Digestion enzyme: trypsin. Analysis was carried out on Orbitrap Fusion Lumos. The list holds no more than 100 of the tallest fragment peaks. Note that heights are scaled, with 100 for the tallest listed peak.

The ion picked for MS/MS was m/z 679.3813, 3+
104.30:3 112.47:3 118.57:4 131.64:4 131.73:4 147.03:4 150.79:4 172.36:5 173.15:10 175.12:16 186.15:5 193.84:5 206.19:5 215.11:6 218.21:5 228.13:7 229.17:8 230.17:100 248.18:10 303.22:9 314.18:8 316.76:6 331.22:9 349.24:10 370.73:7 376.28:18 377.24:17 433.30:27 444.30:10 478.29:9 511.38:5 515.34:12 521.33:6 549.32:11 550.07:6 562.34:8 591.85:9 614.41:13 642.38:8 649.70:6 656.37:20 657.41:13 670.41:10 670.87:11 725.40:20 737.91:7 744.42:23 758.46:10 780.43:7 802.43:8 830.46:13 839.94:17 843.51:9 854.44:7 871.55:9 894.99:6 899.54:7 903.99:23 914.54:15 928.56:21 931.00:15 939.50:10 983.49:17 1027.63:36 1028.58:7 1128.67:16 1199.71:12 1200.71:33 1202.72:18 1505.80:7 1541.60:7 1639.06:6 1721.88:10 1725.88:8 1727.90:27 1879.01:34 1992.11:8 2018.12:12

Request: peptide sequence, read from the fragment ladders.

The precursor ion (m/z 679.3813, charge 3+) has a neutral mass of 2035.122 Da.

Reading the y ions from the C-terminus, with water plus a proton (19.018) as the start:
y1 376.28: +357.26 = K(+229.16)
y2 433.30: +57.02 = G
y3 562.34: +129.04 = E
y4 725.40: +163.06 = Y
y5 854.44: +129.04 = E
y6 983.49: +129.05 = E
The last y ion falls 1052.64 short of MH+, which corresponds to a gap, not read here

With a proton (1.007) as the starting point, the b ladder from the N-terminus reads:
b1 377.24: +376.23 = F with the terminal +229.16
b2 478.29: +101.05 = T
b3 549.32: +71.03 = A

Joining the ladders at b 549.32 and y 983.49: 504.33 = possibly F + K(+229.16)

Reading, N- to C-terminus: [TMT6plex]-FTA<504.33>EEYEGK[TMT6plex] (unresolved stretches are given as masses).

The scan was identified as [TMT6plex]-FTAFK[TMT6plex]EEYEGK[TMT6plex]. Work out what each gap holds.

The gap of 504.33 is FK[TMT6plex], calculated 504.326.
Peptide mass: 2035.123 Da (calculated).

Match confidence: near certain
Fragment ions: 230.17 (cleaved tag), 433.30 (y(2)), 656.37 (b(7)++), 725.40 (y(4)), 376.28 (y(1)), 983.49 (y(6)), 377.24 (b(1)), 830.46 (y(10)++), 670.87 (y(7)++), 549.32 (b(3)), 349.24 (a(1)), 591.85 (b(6)++), 478.29 (b(2)), 802.43 (b(9)++), 562.34 (y(3)), 737.91 (b(8)++), 854.44 (y(5)), 521.33 (a(3))